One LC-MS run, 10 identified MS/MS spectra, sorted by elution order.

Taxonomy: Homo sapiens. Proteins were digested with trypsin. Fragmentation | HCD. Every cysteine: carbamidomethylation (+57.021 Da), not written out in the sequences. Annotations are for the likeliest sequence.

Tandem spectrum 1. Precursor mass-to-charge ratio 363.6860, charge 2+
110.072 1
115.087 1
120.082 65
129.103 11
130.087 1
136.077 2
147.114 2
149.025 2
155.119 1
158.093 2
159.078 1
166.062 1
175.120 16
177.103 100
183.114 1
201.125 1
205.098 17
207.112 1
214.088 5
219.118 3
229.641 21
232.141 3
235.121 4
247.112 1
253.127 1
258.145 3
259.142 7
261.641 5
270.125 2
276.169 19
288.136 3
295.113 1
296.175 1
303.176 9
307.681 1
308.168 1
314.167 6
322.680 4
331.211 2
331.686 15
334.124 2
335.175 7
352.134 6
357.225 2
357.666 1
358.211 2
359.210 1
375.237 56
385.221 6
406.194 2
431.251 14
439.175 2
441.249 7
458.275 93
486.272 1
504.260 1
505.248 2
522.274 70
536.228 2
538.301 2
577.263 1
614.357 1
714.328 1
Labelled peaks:
120.082 imm F
158.093 y1-NH3
175.120 y1
177.103 a2
183.114 internal VT-H2O
201.125 internal VT
205.098 b2
219.118 internal M(ox)V-CO
229.641 y4-CH4SO++
247.112 internal M(ox)V
253.127 y4-NH3++
259.142 y2-NH3
261.641 y4++
276.169 y2
288.136 b3-CH4SO
295.113 internal FM(ox)
303.176 y5-CH4SO++
331.686 p-CH4SO++
334.124 b3-H2O
335.175 y5++
352.134 b3
357.225 y3-H2O
358.211 y3-NH3
375.237 y3
458.275 y4-CH4SO
504.260 y4-H2O
505.248 y4-NH3
522.274 y4
Best match: GFM(ox)VTR (high)
Intensity explained: 84%

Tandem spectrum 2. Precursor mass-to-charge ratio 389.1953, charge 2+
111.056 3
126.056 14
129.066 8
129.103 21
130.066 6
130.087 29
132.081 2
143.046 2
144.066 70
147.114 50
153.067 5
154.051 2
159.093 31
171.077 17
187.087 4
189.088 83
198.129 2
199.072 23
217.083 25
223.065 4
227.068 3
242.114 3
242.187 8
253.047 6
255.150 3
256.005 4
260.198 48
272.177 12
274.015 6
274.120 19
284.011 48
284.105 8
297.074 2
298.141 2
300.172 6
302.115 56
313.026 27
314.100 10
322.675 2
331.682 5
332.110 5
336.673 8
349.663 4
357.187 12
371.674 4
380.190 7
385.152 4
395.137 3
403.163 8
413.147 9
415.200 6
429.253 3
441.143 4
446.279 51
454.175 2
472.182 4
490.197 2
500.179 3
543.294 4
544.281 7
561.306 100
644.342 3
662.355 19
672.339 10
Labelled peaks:
129.103 y1-H2O
130.087 y1-NH3
147.114 y1
159.093 imm W
189.088 a2
199.072 b2-H2O
217.083 b2
242.187 y2-H2O
260.198 y2
272.177 internal WL-CO
274.120 internal DW-CO
300.172 internal WL
302.115 internal DW
314.100 b3-H2O
322.675 y5-H2O++
331.682 y5++
332.110 b3
380.190 p-H2O++
385.152 internal TDW-H2O
403.163 internal TDW
415.200 internal DWL
429.253 y3-NH3
446.279 y3
500.179 b4-H2O
543.294 y4-H2O
544.281 y4-NH3
561.306 y4
644.342 y5-H2O
662.355 y5
Best match: DTDWLK (high)
Intensity explained: 68%

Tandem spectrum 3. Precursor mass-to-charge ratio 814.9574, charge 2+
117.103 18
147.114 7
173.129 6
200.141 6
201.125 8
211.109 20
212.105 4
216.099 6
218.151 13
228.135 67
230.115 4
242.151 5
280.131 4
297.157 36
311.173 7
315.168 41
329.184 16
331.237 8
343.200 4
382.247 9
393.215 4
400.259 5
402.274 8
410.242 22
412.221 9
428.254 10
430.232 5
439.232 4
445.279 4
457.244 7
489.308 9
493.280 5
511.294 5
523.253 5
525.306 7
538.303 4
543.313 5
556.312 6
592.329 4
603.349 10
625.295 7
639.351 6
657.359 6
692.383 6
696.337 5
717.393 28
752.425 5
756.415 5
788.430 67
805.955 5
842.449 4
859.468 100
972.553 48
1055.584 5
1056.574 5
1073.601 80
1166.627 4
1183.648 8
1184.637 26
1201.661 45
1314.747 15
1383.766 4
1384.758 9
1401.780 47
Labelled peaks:
147.114 y1
200.141 a2
201.125 y2-NH3
211.109 b2-NH3
212.105 internal QT-H2O
216.099 internal QS
218.151 y2
228.135 b2
230.115 internal QT
242.151 internal LQ
297.157 b3-H2O
311.173 internal QSL-H2O
315.168 b3
329.184 internal QSL
331.237 y3
343.200 internal LQT
400.259 a4
402.274 y4
410.242 b4-H2O
428.254 b4
430.232 internal SLQT
457.244 internal QSLQ
489.308 y5
538.303 b5-H2O
556.312 b5
592.329 y12-H2O++
603.349 y6
639.351 b6-H2O
657.359 b6
692.383 y14-H2O++
717.393 y7
756.415 y15-H2O++
788.430 y8
805.955 p-H2O++
842.449 y9-NH3
859.468 y9
972.553 y10
1055.584 y11-H2O
1056.574 y11-NH3
1073.601 y11
1183.648 y12-H2O
1184.637 y12-NH3
1201.661 y12
1314.747 y13
1383.766 y14-H2O
1384.758 y14-NH3
1401.780 y14
Best match: VQSLQTLAANNSALAK (high)
Intensity explained: 89%

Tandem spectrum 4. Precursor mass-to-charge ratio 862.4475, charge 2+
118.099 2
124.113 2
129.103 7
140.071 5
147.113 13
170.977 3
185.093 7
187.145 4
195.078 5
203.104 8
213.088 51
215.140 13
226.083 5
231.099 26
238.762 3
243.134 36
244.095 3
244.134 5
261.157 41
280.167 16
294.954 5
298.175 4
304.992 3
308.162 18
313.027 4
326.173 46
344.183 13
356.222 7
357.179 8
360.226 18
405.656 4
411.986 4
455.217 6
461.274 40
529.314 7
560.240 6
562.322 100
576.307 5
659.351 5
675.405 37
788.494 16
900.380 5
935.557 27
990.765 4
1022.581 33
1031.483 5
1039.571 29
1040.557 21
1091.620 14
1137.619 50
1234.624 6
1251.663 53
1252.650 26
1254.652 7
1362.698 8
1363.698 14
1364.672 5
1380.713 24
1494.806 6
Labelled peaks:
129.103 y1-H2O
147.113 y1
187.145 internal TL-CO
203.104 a2
213.088 b2-H2O
215.140 internal TL
226.083 internal EN-H2O
231.099 b2
243.134 internal LE
244.095 internal EN
261.157 y2
326.173 b3-H2O
344.183 b3
357.179 internal LEN
360.226 y3
455.217 b4-H2O
461.274 y4
562.322 y5
675.405 y6
788.494 y7
935.557 y8
1031.483 b9-H2O
1137.619 y10
1251.663 y11
1362.698 y12-H2O
1364.672 b12
1380.713 y12
Best match: ETLENN(deam)SFLITTVNK (high)
Intensity explained: 70%

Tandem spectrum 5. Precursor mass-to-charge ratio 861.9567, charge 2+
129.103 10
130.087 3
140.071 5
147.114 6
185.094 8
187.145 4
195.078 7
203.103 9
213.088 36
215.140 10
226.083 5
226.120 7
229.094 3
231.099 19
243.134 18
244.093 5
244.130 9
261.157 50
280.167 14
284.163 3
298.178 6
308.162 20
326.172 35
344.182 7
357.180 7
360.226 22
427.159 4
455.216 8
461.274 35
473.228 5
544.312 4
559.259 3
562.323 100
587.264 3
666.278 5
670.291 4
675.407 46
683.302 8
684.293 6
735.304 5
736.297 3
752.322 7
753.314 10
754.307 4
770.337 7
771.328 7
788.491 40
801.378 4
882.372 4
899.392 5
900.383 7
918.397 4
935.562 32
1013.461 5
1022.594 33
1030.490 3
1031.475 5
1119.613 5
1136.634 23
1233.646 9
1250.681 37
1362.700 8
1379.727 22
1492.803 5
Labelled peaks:
129.103 y1-H2O
130.087 y1-NH3
147.114 y1
187.145 internal TL-CO
203.103 a2
213.088 b2-H2O
215.140 internal TL
226.083 internal EN-H2O
229.094 internal NN
231.099 b2
243.134 internal LE
244.093 internal EN
244.130 y2-NH3
261.157 y2
326.172 b3-H2O
344.182 b3
357.180 internal LEN
360.226 y3
455.216 b4-H2O
461.274 y4
473.228 b4
544.312 y5-H2O
562.323 y5
587.264 b5
675.407 y6
683.302 b6-H2O
684.293 b6-NH3
770.337 b7-H2O
788.491 y7
918.397 b8-NH3
935.562 y8
1022.594 y9
1030.490 b9-H2O
1031.475 b9-NH3
1119.613 y10-NH3
1136.634 y10
1233.646 y11-NH3
1250.681 y11
1362.700 y12-NH3
1379.727 y12
1492.803 y13
Best match: ETLENNSFLITTVNK (high)
Intensity explained: 83%

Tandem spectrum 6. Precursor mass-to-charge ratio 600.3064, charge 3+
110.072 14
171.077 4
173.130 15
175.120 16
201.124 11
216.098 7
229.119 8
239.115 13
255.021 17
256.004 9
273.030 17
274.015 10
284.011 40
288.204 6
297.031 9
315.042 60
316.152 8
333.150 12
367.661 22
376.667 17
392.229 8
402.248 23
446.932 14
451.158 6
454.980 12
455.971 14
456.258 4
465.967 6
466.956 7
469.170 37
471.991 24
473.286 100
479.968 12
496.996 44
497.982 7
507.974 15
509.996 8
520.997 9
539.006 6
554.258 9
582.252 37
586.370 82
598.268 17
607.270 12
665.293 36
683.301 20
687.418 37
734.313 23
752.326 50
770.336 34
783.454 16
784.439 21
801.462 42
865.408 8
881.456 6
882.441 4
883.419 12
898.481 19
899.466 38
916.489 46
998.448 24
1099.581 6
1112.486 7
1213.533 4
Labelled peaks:
110.072 imm H
173.130 internal SL-CO
175.120 y1
201.124 internal SL
216.098 internal NT
229.119 internal DL
239.115 b2
288.204 y2
316.152 internal SLN(deam)
333.150 b6-H2O++
376.667 b7-H2O++
392.229 y7-H2O++
402.248 y3
451.158 b4-H2O
456.258 y4-NH3
469.170 b4
473.286 y4
554.258 a5
582.252 b5
586.370 y5
598.268 b11-H2O++
607.270 b11++
665.293 b6-H2O
683.301 b6
687.418 y6
752.326 b7-H2O
770.336 b7
783.454 y7-H2O
784.439 y7-NH3
801.462 y7
865.408 b8-H2O
883.419 b8
898.481 y8-H2O
899.466 y8-NH3
916.489 y8
998.448 b9
1099.581 y10-NH3
1112.486 b10
1213.533 b11
Best match: HTDDLTSLN(deam)NTLANIR (high)
Intensity explained: 69%

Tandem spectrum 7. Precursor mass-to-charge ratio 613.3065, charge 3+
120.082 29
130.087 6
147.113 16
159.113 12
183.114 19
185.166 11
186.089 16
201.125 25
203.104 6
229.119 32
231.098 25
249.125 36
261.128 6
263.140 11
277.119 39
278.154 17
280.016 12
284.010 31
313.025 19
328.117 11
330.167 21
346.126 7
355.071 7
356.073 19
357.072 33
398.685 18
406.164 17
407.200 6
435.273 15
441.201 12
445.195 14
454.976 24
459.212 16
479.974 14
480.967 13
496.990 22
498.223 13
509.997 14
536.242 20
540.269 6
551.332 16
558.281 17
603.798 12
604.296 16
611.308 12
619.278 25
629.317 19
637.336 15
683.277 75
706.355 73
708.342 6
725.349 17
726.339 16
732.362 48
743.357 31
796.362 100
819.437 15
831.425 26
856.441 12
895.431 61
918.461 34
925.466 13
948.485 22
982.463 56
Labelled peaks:
130.087 y1-NH3
147.113 y1
186.089 internal AN
201.125 a2
203.104 internal TE-CO
229.119 b2
231.098 internal TE
261.128 y2-NH3
278.154 y2
328.117 internal DTE-H2O
330.167 b3
346.126 internal DTE
398.685 y6++
407.200 y3
441.201 b4-H2O
445.195 internal DTEV
459.212 b4
536.242 y4
540.269 b5-H2O
558.281 b5
611.308 b6-H2O
619.278 y5-CH4SO
629.317 b6
683.277 y5
725.349 b7-H2O
726.339 b7-NH3
732.362 y6-CH4SO
743.357 b7
796.362 y6
856.441 b8
895.431 y7
918.461 y8-CH4SO
925.466 b9-H2O
982.463 y8
Best match: LDTEVANLSVIM(ox)EEMK (high)
Intensity explained: 57%

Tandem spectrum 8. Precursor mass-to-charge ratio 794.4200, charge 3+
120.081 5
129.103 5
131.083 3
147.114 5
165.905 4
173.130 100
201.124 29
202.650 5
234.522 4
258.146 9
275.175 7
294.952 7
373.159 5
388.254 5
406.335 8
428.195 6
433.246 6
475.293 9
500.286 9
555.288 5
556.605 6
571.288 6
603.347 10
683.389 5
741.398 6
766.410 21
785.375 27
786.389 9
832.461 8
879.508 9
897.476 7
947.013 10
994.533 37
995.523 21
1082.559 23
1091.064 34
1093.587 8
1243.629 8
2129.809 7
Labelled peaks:
129.103 y1-H2O
147.114 y1
173.130 a2
201.124 b2
258.146 b3
275.175 y2
388.254 y3
475.293 y4
571.288 b6-H2O
603.347 y5
766.410 y6
832.461 y14++
879.508 y7
994.533 y8
1082.559 y19-NH3++
1091.064 y19++
1093.587 y9
Best match: SIGTMVEKLNTNVDLYQSLQK (high)
Intensity explained: 66%

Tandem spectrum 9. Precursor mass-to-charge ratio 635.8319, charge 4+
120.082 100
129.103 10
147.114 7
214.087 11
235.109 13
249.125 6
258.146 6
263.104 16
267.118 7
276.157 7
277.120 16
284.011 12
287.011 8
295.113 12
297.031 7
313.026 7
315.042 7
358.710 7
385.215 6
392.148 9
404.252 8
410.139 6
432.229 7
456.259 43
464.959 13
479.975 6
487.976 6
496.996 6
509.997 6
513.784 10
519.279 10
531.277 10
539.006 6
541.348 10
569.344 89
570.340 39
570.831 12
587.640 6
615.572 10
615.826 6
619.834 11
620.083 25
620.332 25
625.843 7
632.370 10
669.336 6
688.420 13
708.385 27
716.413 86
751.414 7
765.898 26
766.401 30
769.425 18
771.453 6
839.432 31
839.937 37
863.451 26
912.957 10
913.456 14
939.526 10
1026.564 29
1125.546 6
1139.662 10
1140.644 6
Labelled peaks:
120.082 imm F
129.103 y1-H2O
147.114 y1
235.109 internal FD-CO
249.125 internal FE-CO
258.146 y2-H2O
263.104 internal FD
267.118 internal FM(ox)-CO
276.157 y2
277.120 internal FE
295.113 internal FM(ox)
358.710 b6++
385.215 y6++
392.148 internal DFE
404.252 y3
410.139 internal M(ox)FD
432.229 b7++
456.259 b4
513.784 y9++
519.279 y4
541.348 a5
569.344 b5
619.834 p-CH4SO++++
620.083 p-CH4SO++++ isotope
620.332 p-CH4SO++++ 2nd isotope
625.843 y11-H2O++
632.370 y5
688.420 a6
708.385 y12++
716.413 b6
751.414 y6-H2O
765.898 y13++
766.401 y13++ isotope
769.425 y6
839.432 y14++
839.937 y14++ isotope
863.451 b7
912.957 y15++
913.456 y15++ isotope
939.526 y8
1026.564 y9
1125.546 b9
Best match: RVAELFM(ox)FDFEISGIHLDKEK (high)
Intensity explained: 81%

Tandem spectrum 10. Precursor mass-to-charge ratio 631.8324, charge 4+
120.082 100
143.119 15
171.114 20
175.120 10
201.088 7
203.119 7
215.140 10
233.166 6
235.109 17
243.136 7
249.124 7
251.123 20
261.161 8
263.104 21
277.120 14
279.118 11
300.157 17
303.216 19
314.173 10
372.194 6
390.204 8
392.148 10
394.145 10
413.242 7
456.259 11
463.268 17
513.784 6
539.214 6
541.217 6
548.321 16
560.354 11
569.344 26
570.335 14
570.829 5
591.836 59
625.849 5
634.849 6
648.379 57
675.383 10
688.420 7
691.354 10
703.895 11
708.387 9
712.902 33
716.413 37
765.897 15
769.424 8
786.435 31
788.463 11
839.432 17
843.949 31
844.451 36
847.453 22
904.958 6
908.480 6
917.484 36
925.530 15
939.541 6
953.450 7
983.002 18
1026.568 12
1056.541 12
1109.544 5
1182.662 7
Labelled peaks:
120.082 imm F
143.119 a2
171.114 b2
175.120 y1
201.088 internal AE
215.140 internal EL-CO
233.166 internal LF-CO
235.109 internal FD-CO
243.136 internal EL
249.124 internal FE-CO
251.123 internal FM-CO
261.161 internal LF
263.104 internal FD
277.120 internal FE
279.118 internal FM
300.157 b3
303.216 y2
314.173 internal AEL
372.194 internal ELF-H2O
390.204 internal ELF
392.148 internal DFE
394.145 internal MFD
413.242 b4
463.268 y7++
539.214 internal FDFE
541.217 internal FMFD
548.321 y9++
560.354 y4
591.836 y10++
648.379 y11++
675.383 y5
691.354 b6
703.895 y12-H2O++
712.902 y12++
786.435 y13++
788.463 y6
843.949 y14++
844.451 y14++ isotope
908.480 y15-H2O++
917.484 y15++
925.530 y7
953.450 b8
983.002 y16++
1056.541 y17++
1182.662 y10
Best match: VAELFMFDFEISGIHLDKEKR (high)
Intensity explained: 78%